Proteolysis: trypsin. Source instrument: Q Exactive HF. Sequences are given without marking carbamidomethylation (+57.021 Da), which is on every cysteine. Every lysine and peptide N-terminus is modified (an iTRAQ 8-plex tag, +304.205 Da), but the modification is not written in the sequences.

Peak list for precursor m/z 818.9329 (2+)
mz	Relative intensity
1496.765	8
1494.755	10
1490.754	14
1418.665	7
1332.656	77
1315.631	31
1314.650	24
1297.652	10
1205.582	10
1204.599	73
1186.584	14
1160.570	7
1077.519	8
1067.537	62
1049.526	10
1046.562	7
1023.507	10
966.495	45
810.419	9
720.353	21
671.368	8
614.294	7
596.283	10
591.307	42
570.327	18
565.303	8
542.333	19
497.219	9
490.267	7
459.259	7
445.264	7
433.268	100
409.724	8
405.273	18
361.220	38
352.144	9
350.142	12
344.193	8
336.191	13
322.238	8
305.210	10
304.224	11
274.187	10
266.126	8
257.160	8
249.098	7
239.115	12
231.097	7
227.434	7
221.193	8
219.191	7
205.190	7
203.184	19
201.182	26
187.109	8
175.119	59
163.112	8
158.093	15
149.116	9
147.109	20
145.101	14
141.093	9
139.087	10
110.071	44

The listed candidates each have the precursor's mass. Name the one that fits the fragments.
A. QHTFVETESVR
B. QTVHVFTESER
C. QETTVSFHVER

Answer: A

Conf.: 99%
Peak labels: H immonium = 110.071, y1-NH3+ = 158.093, y1+ = 175.119, int SV = 187.109, int ET = 231.097, int HT = 239.115, y2-NH3+ = 257.160, y2+ = 274.187, tag ion = 305.210, y3-NH3+ = 344.193, y3+ = 361.220, a1+ = 405.273, b1+ = 433.268, b5++ = 459.259, y4+ = 490.267, a2+ = 542.333, b7-H2O++ = 565.303, b2+ = 570.327, y5+ = 591.307, b3+ = 671.368, y6+ = 720.353, precursor-NH3++ = 810.419, y8+ = 966.495, b6+ = 1046.562, y9-H2O+ = 1049.526, y9+ = 1067.537, y10-H2O+ = 1186.584, y10+ = 1204.599